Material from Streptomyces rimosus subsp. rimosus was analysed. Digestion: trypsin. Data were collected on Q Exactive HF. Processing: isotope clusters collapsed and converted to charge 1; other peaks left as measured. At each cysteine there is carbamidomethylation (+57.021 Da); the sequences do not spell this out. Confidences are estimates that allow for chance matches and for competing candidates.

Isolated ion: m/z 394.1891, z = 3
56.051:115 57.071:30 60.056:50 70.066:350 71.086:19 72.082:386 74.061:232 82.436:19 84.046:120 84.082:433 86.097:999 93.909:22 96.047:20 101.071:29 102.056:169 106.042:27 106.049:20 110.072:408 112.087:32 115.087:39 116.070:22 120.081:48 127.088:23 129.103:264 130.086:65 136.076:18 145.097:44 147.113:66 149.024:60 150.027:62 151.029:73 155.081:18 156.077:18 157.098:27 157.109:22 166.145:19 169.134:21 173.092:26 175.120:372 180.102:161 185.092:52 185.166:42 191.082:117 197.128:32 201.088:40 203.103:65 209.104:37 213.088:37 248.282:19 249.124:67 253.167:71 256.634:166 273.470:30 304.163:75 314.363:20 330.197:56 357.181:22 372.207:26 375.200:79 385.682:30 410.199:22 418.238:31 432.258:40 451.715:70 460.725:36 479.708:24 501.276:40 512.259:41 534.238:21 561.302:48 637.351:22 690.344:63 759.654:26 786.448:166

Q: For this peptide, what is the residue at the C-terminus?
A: The residue is arginine (R).

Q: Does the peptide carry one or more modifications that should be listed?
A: Yes. On the peptide: oxidation on M2.

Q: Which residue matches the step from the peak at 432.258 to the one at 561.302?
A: gap=129.044; residue=glutamate (E); residue mass=129.043

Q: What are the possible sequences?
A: LM(ox)TEEEKER, probability 0.99

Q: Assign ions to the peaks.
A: {"immonium T": 74.061, "immonium E-H2O": 84.046, "immonium K-NH3": 84.082, "immonium L/I": 86.097, "immonium E": 102.056, "immonium R-NH3": 112.087, "y1-H2O": 157.109, "y1": 175.120, "b2-CH4SO": 197.128, "y2": 304.163, "y6^2": 410.199, "y3": 432.258, "y7-H2O^2": 451.715, "y7^2": 460.725, "y8^2": 534.238, "y4": 561.302, "y5": 690.344}

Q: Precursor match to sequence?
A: The expected m/z is 394.1887, making the error +1.1 ppm.